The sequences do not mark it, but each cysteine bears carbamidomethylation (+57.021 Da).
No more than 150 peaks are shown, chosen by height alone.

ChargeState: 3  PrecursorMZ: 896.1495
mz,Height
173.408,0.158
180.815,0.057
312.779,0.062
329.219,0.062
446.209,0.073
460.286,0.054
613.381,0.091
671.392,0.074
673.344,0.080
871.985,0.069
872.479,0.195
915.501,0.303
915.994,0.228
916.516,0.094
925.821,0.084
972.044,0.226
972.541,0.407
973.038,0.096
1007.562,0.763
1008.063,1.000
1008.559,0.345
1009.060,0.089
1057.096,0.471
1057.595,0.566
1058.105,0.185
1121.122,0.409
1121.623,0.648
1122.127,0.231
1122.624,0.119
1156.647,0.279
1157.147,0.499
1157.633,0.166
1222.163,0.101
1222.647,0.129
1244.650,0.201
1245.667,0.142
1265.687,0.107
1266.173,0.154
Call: GVSMAQVALSW[Dioxidation]LADRPAVSSVILGAR (35%)
Peaks accounted for:
  1008.063 y19^2+i
  1007.562 y19^2
  1121.623 y21^2+i
  1057.595 y20^2+i
  1157.147 y22^2+i
  1057.096 y20^2
  1121.122 y21^2
  972.541 y18^2+i
  1008.559 y19^2+2i
  915.501 y17^2
  1156.647 y22^2
  1122.127 y21^2+2i
  972.044 y18^2
  1058.105 y20^2+2i
  1122.624 y21^2+3i
  1265.687 y24^2
  1222.163 y23^2
  973.038 y18^2+2i
  613.381 y12^2
  1009.060 y19^2+3i
  446.209 b5
  871.985 y16^2

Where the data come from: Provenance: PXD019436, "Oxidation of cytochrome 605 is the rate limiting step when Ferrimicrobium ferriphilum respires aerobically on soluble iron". In terms of species, the sample is from Ferrimicrobium acidiphilum DSM 19497. Sample details: strain: DSM 19497; material: cells. Enzyme used for proteolysis: trypsin. These are HCD spectra acquired on Orbitrap Fusion.